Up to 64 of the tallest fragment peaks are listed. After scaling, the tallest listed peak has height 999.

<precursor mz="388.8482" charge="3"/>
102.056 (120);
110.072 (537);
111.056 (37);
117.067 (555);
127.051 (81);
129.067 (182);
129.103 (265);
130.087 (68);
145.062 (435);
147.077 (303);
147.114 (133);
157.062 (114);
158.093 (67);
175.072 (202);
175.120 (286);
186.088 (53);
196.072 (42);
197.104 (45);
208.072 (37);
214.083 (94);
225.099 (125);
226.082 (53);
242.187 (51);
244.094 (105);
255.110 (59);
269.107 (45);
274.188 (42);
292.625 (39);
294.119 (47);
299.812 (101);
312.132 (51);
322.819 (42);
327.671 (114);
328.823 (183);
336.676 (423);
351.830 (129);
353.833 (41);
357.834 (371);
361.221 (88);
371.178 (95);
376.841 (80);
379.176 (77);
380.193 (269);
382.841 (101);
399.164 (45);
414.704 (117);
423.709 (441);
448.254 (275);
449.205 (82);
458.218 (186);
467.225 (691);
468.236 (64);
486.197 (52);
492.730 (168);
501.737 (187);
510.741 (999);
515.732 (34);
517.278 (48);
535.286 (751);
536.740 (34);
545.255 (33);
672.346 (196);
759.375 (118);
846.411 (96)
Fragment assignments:
mz,ion
175.120,y1 +R
274.188,y2 +V
361.221,y3 +S
448.254,y4 +S
535.286,y5 +S
672.346,y6 +H
336.676,y6 2+
759.375,y7 +S
380.193,y7 2+
846.411,y8 +S
423.709,y8 2+
467.225,y9 2+ +S
510.741,y10 2+ +S
145.062,b2 +GS
158.093,y1-NH3
517.278,y5-H2O
327.671,y6-H2O 2+
414.704,y8-H2O 2+
458.218,y9-H2O 2+
501.737,y10-H2O 2+
545.255,y11-H2O 2+
127.051,b2-H2O
214.083,b3-H2O
117.067,a2
382.841,precursor-H2O 3+
147.077,int(SS-CO)
157.062,int(SS-H2O)
175.072,int(SS)
197.104,int(SH-CO)
225.099,int(SH)
294.119,int(SSH-H2O)
312.132,int(SSH)
399.164,int(SSSH)
110.072,imm(H)
ID: GSSSSSHSSSVR, probability 99%
Precursor mass error: +5.2 ppm
Backbone bonds with an ion: 10 of 11
Protein: Collagen alpha-1(XVII) chain (COL17A1, Q9UMD9)
Position in protein: 1291-1302
Neutral mass: 1163.523 Da
Order taken from the database: G1-S2

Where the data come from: The sample comes from Homo sapiens. Experimental condition: material: cell line; clinical group: cervical cancer; strain: ME180. The digestion used trypsin. Fragmentation | HCD.